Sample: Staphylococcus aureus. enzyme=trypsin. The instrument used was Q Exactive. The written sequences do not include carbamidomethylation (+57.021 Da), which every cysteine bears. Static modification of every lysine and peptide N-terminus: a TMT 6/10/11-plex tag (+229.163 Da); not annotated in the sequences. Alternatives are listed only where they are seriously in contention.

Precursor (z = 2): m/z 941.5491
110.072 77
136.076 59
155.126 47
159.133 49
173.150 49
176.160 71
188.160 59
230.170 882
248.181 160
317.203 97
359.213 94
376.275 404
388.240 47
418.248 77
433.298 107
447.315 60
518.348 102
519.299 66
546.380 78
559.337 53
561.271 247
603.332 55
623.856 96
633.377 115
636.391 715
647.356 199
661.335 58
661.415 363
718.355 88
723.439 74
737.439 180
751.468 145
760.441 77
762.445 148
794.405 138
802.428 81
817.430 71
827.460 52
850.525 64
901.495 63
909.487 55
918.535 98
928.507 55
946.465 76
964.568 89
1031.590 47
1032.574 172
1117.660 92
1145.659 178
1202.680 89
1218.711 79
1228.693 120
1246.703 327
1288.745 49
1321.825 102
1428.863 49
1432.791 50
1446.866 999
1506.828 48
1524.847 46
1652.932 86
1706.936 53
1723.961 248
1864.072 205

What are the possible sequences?
ESDKNLTPYK
Match confidence: 0.99

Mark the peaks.
136.076 immonium Y; 230.170 cleaved tag; 359.213 b(1)+; 376.275 y(1)+; 418.248 a(2)+; 561.271 b(3)+; 623.856 b(7)++; 636.391 y(3)+; 661.415 y(7)++; 737.439 y(4)+; 762.445 y(9)++; 850.525 y(5)+; 901.495 b(4)-NH3+; 918.535 b(4)+; 964.568 y(6)+; 1032.574 b(5)+; 1117.660 a(6)+; 1145.659 b(6)+; 1218.711 a(7)+; 1228.693 b(7)-H2O+; 1246.703 b(7)+; 1321.825 y(7)+; 1506.828 b(9)+

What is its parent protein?
FPRL1 inhibitory protein (flr, Q99UV1), residues 60 to 69.

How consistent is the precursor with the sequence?
The calculated value is m/z 941.5481, and the resulting error is +1.1 ppm.

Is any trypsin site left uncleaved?
1, C-terminal to K4.

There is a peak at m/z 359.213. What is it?
m/z 359.213 is assigned as b(1)+, that is, the first residue (E), charge 1+.